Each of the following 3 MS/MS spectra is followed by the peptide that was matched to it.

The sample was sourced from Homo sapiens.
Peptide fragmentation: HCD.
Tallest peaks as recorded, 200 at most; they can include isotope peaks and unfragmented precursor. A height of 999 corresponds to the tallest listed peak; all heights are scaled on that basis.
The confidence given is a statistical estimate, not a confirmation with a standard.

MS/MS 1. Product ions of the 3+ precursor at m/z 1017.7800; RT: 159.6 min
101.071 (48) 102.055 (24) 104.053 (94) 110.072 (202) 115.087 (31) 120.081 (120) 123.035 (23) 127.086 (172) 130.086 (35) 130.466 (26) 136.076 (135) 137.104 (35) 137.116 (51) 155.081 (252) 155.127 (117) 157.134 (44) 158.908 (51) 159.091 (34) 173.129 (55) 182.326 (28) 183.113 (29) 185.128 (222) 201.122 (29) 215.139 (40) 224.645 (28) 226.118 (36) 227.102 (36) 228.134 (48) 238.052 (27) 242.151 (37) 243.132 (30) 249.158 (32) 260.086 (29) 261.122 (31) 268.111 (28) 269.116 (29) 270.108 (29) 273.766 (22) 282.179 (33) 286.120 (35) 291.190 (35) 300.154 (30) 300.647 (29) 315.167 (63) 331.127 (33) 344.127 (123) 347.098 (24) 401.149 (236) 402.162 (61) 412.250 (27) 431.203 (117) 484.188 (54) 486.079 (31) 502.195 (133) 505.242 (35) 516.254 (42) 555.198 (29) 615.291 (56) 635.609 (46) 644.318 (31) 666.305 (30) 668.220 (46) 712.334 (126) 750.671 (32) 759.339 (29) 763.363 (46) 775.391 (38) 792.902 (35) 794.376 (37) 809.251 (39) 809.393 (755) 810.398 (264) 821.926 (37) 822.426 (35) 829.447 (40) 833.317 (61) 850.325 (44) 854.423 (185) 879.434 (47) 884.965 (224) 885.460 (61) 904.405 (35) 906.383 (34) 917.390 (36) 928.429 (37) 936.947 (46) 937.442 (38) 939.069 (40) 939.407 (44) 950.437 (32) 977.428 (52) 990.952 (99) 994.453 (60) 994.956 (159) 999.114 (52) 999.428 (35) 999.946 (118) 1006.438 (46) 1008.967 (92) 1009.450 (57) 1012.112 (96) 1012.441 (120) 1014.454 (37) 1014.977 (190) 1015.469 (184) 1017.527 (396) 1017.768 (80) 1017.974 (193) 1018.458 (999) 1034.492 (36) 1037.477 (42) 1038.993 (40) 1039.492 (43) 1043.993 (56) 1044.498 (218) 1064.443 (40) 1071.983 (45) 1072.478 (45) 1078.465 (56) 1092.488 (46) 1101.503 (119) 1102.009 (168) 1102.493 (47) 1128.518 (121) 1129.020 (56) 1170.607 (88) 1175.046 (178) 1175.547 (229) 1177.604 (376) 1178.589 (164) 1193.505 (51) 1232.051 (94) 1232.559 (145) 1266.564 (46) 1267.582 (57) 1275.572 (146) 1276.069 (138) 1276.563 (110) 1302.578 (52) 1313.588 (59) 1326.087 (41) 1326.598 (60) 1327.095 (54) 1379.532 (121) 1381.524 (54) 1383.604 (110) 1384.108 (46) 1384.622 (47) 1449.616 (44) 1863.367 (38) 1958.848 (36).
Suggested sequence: GPMDTSNFDVDDDTLNHPGTLPPPSHGAF, very strong, 99%
Matched intensity: 45% | Source protein: Serine/threonine-protein kinase MRCK gamma (CDC42BPG, Q6DT37) | Taxon: Homo sapiens | Precursor neutral mass: 3050.318 Da
Labelled peaks: 809.393 y8, 1177.604 y12, 810.398 y8 isotope, 155.081 b2, 401.149 b4, 1175.547 y22 2+ isotope, 110.072 imm H, 1175.046 y22 2+, 127.086 a2, 1102.009 y21 2+ isotope, 1275.572 y24 2+, 1232.559 y23 2+ isotope, 1276.069 y24 2+ isotope, 502.195 b5, 712.334 y7, 344.127 internal-PMD, 120.081 imm F, 1012.441 precursor-NH3 3+ isotope, 1101.503 y21 2+, 431.203 y4, 1383.604 y26 2+, 1276.563 y24 2+ 2nd isotope, 1012.112 precursor-NH3 3+, 104.053 imm M, 1232.051 y23 2+, 833.317 b8-NH3, 1326.598 y25 2+ isotope, 994.453 y19 2+, 1267.582 b24 2+, 615.291 y6, 1043.993 y20 2+, 484.188 b5-H2O, 1327.095 y25 2+ 2nd isotope, 1302.578 b25-NH3 2+, 228.134 internal-LN, 879.434 y17 2+, 1092.488 y21-H2O 2+, 936.947 y18 2+, 1266.564 y24-H2O 2+, 1384.108 y26 2+ isotope, 850.325 b8, 516.254 internal-PPPSH, 1326.087 y25 2+, 215.139 internal-TL, 1064.443 b10, 937.442 y18 2+ isotope, 928.429 y18-NH3 2+, 821.926 y16 2+, 286.120 b3, 822.426 y16 2+ isotope, 268.111 b3-H2O

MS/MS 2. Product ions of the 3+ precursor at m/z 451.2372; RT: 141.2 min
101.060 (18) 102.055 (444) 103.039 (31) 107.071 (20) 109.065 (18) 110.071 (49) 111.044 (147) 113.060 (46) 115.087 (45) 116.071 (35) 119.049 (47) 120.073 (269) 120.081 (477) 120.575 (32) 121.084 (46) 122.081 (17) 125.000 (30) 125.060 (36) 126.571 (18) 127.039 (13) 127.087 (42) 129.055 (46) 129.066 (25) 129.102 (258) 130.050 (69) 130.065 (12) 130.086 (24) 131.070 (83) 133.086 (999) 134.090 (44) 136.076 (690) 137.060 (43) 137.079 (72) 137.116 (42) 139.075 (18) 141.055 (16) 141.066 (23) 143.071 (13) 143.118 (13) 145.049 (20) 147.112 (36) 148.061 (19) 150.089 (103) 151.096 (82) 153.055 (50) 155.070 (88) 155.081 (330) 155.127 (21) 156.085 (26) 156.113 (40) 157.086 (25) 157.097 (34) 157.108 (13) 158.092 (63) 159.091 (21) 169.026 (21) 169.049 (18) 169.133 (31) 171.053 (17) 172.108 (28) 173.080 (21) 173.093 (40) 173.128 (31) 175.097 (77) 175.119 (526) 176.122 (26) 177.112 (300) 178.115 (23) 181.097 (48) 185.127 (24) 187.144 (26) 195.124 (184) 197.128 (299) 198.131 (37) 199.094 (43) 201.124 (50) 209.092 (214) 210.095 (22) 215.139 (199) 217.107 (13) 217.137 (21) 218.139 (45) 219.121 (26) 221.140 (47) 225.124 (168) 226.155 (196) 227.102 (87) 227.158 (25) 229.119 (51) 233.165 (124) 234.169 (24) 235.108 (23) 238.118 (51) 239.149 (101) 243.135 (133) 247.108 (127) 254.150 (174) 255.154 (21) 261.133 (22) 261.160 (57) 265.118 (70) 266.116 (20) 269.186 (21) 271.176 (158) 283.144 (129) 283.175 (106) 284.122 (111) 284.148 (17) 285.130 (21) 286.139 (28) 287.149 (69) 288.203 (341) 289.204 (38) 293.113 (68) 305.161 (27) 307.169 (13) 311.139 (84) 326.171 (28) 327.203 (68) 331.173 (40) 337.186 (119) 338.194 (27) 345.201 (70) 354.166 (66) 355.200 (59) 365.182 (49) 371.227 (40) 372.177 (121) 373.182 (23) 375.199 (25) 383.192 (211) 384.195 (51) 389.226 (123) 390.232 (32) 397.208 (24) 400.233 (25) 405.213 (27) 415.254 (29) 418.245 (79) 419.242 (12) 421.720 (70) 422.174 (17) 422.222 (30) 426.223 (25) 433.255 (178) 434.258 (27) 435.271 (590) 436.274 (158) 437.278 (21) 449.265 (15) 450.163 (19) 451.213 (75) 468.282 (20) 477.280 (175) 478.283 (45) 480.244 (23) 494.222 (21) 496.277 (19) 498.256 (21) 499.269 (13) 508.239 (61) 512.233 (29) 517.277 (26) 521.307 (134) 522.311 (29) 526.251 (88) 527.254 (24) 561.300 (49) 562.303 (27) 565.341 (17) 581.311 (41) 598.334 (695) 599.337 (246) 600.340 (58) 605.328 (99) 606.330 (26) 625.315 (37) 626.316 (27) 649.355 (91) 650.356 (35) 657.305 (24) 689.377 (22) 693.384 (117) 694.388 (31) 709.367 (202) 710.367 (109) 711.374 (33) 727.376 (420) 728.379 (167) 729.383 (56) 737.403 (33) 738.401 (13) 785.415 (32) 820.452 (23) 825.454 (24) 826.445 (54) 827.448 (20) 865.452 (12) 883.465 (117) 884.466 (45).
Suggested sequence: ELEPGVEYFIR, very strong, 99%
Matched intensity: 56% | Source protein: Tenascin (TNC, P24821) | Taxon: Homo sapiens | Precursor neutral mass: 1350.690 Da
Labelled peaks: 598.334 y4, 136.076 imm Y, 435.271 y3, 175.119 y1, 120.081 imm F, 102.055 a1, 727.376 y5, 288.203 y2, 155.081 internal-PG, 129.102 internal-GV-CO, 599.337 y4 isotope, 209.092 internal-EP-H2O, 383.192 internal-EPGV, 709.367 y5-H2O, 215.139 a2, 254.150 internal-PGV, 225.124 b2-H2O, 728.379 y5 isotope, 436.274 y3 isotope, 271.176 y2-NH3, 243.135 b2, 283.144 internal-YF-CO, 233.165 internal-FI-CO, 372.177 b3, 883.465 y7, 284.122 internal-EPG, 710.367 y5-H2O isotope, 526.251 b5, 227.102 internal-EP, 311.139 internal-YF, 418.245 y3-NH3, 137.079 imm Y isotope, 265.118 internal-EY-CO, 293.113 internal-EY, 354.166 b3-H2O, 158.092 y1-NH3, 508.239 b5-H2O, 600.340 y4 2nd isotope, 261.160 internal-FI, 729.383 y5 2nd isotope, 826.445 y6, 229.119 internal-VE, 384.195 internal-EPGV isotope, 201.124 internal-VE-CO, 121.084 imm F isotope, 218.139 y3 2+, 884.466 y7 isotope, 127.087 internal-PG-CO, 581.311 y4-NH3, 289.204 y2 isotope, 625.315 b6, 157.097 internal-GV, 711.374 y5-H2O 2nd isotope, 286.139 internal-GVE, 405.213 y6-NH3 2+, 626.316 b6 isotope, 176.122 y1 isotope, 156.085 internal-PG isotope, 234.169 internal-FI-CO isotope, 397.208 internal-LEPG, 527.254 b5 isotope, 373.182 b3 isotope, 210.095 internal-EP-H2O isotope, 437.278 y3 2nd isotope, 255.154 internal-PGV isotope, 498.256 a5, 266.116 internal-EPG-H2O, 827.448 y6 isotope, 284.148 internal-YF-CO isotope, 157.108 y1-H2O, 865.452 y7-H2O

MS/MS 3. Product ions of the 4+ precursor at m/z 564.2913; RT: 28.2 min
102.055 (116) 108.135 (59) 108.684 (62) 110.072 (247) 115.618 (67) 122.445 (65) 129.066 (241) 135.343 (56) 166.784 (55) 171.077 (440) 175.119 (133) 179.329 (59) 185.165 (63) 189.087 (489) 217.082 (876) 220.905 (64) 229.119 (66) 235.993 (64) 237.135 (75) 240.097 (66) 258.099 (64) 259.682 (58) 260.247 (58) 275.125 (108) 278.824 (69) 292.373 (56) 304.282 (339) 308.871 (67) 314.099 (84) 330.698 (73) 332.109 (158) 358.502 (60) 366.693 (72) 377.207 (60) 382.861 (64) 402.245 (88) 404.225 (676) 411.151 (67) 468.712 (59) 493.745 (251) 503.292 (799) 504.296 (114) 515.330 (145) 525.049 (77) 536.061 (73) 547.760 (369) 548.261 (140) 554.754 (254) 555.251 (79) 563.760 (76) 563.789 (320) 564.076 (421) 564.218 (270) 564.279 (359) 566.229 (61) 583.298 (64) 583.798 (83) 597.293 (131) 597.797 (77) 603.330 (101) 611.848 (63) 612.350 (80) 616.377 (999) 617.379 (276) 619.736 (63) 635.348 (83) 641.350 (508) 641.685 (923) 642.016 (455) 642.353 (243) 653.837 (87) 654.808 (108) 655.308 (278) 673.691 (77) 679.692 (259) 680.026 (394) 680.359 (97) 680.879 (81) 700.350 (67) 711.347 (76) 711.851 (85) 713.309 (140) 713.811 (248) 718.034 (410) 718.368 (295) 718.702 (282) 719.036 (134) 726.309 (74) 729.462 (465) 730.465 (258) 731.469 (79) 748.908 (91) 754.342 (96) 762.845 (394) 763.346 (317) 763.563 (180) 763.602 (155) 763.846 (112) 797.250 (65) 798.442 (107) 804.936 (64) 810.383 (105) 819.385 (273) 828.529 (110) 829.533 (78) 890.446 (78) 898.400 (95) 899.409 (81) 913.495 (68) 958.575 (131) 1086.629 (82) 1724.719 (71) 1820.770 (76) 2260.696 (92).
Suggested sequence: TDDPTQVHHHQEVILVQTR selected as M+1, strong, 90%
Matched intensity: 60% | Source protein: Transcriptional repressor protein YY1 (YY1, P25490) | Taxon: Homo sapiens | Precursor neutral mass: 2253.136 Da (M+1 peak)
Labelled peaks: 616.377 y5, 641.685 y16 3+ isotope, 217.082 b2, 503.292 y4, 404.225 y3, 641.350 y16 3+, 189.087 a2, 729.462 y6, 642.016 y16 3+ 2nd isotope, 718.034 y18 3+, 762.845 b13 2+, 680.026 y17 3+ isotope, 763.346 b13 2+ isotope, 718.368 y18 3+ isotope, 718.702 y18 3+ 2nd isotope, 617.379 y5 isotope, 819.385 b14 2+, 679.692 y17 3+, 730.465 y6 isotope, 713.811 b12 2+ isotope, 110.072 imm H, 642.353 y16 3+ 3rd isotope, 332.109 b3, 713.309 b12 2+, 719.036 y18 3+ 3rd isotope, 175.119 y1, 102.055 imm E, 504.296 y4 isotope, 763.846 b13 2+ 2nd isotope, 828.529 y7, 275.125 internal-HH, 798.442 y13 2+, 810.383 b14-H2O 2+, 603.330 y10-NH3 2+, 680.359 y17 3+ 2nd isotope, 748.908 y12 2+, 314.099 b3-H2O, 612.350 y10 2+ isotope, 731.469 y6 2nd isotope, 829.533 y7 isotope, 237.135 internal-VH, 411.151 b4-H2O, 700.350 internal-PTQVHH, 229.119 internal-EV, 611.848 y10 2+